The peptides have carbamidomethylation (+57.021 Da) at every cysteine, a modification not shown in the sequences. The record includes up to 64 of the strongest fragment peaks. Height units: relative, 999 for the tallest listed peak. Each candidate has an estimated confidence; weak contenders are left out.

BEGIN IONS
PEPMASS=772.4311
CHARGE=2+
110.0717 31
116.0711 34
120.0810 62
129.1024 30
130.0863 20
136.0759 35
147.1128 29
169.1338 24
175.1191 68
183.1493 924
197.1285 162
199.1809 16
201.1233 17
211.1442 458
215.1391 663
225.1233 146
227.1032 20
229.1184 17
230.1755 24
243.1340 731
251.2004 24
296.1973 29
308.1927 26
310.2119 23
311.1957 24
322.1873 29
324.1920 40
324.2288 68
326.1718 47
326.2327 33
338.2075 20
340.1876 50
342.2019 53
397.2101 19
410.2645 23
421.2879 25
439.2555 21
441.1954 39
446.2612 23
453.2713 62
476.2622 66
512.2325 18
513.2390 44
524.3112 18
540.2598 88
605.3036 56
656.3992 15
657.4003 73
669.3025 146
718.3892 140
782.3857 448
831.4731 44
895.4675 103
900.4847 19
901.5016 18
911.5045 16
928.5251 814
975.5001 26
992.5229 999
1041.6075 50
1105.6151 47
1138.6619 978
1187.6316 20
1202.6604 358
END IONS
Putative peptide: ELVPLPILEAM[+15.9949]FR 90% or ELVPIPILEAM[+15.9949]FR 10%
Leucine and isoleucine cannot be told apart here.
PTMs: oxidation on M11; Calculated mass: 1542.8480 Da; Precursor error: -0.2 ppm; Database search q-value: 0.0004; Order not fixed by the main ion series: E1-L2, A10-M11
Matched peaks under the best match:
m/z 120.08: imm(F)
m/z 169.13: int(VP-CO)
m/z 175.12: y1
m/z 183.15: int(PL-CO)
m/z 197.13: int(VP)
m/z 211.14: int(PL)
m/z 215.14: a2
m/z 225.12: b2-H2O
m/z 243.13: b2
m/z 310.21: int(LVP)
m/z 322.19: y2
m/z 324.19: b3-H2O
m/z 324.23: int(LPI)
m/z 342.20: b3
m/z 439.26: b4
m/z 453.27: int(PILE)
m/z 476.26: y4-CH4SO
m/z 524.31: int(PILEA)
m/z 540.26: y4
m/z 605.30: y5-CH4SO
m/z 669.30: y5
m/z 718.39: y6-CH4SO
m/z 782.39: y6
m/z 831.47: y7-CH4SO
m/z 895.47: y7
m/z 928.53: y8-CH4SO
m/z 975.50: y8-NH3
m/z 992.52: y8
m/z 1041.61: y9-CH4SO
m/z 1105.62: y9
m/z 1138.66: y10-CH4SO
m/z 1202.66: y10

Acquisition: Organisms in this study: Spodoptera frugiperda and Trichoplusia ni. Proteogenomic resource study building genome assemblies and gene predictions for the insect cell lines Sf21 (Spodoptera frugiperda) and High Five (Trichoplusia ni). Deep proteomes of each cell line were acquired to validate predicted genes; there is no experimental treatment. Peptides were generated by digestion with trypsin. The peak lists were processed by MaxQuant, which moves fragments of known charge to their 1+ m/z.